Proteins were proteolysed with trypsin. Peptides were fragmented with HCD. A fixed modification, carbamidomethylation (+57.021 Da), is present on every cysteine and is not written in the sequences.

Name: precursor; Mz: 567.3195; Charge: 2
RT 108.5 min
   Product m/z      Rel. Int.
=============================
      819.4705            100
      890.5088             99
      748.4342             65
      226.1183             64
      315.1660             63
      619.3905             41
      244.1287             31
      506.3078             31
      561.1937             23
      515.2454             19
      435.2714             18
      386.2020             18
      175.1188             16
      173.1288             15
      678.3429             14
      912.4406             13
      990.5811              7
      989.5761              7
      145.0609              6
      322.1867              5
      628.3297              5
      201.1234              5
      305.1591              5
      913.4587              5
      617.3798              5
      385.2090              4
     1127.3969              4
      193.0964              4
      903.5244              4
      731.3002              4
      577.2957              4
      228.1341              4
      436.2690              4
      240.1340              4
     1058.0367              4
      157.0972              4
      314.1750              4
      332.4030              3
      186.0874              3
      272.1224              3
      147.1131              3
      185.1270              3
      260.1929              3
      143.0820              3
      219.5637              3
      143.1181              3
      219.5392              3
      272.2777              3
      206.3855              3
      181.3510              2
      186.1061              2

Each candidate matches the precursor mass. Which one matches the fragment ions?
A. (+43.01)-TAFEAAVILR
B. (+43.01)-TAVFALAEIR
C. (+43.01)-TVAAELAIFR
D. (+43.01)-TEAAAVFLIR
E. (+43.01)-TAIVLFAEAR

Option: C; peptide: (+43.01)-TVAAELAIFR. Series b and y, matched ions: 3 for A, 5 for B, 15 for C, 3 for D and 3 for E.

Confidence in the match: confident, 99%
Assigned peaks: y1 175.1188 | y2 322.1867 | y3 435.2714 | y4 506.3078 | y5 619.3905 | y6 748.4342 | y7 819.4705 | y8 890.5088 | y9 989.5761 | b1 145.0609 | b2 244.1287 | b3 315.1660 | b4 386.2020 | b5 515.2454 | b6 628.3297 | y2-17 305.1591 | b2-18 226.1183 | internal AA 143.0820 | internal LA 185.1270 | internal AAE 272.1224 | internal AAEL 385.2090 | y9 iso1 990.5811